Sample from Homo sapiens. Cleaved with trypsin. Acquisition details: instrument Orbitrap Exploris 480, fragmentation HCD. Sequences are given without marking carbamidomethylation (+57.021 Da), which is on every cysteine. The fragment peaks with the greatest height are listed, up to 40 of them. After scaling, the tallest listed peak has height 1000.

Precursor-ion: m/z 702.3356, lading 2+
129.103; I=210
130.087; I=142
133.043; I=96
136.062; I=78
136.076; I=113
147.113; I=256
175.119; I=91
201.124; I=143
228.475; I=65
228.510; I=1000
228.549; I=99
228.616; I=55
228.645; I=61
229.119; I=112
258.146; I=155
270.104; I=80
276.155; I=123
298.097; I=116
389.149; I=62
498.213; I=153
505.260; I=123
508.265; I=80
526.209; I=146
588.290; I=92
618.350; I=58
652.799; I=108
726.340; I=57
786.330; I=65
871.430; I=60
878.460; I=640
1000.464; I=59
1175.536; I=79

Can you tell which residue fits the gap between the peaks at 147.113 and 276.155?
A difference of 129.042 is observed; it matches glutamate (E), residue mass 129.043.

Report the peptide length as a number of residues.
11 residues long.

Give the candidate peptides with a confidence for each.
VECHPYLTQEK 99%

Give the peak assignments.
mz,ion
129.10,y_1-H2O
130.09,y_1-NH3
133.04,imm. C(cam)
136.08,imm. Y
147.11,y_1
201.12,a_2
229.12,b_2
258.15,y_2-H2O
270.10,int CH-CO
276.16,y_2
298.10,int CH
389.15,b_3
498.21,a_4
505.26,y_4
508.27,y_8^2+
526.21,b_4
588.29,y_9^2+
618.35,y_5
652.80,y_10^2+
786.33,b_6
878.46,y_7
1000.46,b_8
1175.54,y_9

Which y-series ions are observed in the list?
y1, y2, y4, y5, y7, y8, y9 and y10.

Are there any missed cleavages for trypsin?
Count: 0.

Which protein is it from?
Aldo-keto reductase family 1 member B10 (AKR1B10, O60218), residues 185 to 195 (shared; other genes: 1).

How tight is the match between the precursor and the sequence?
The calculated m/z is 702.3348, so the error is +1.1 ppm.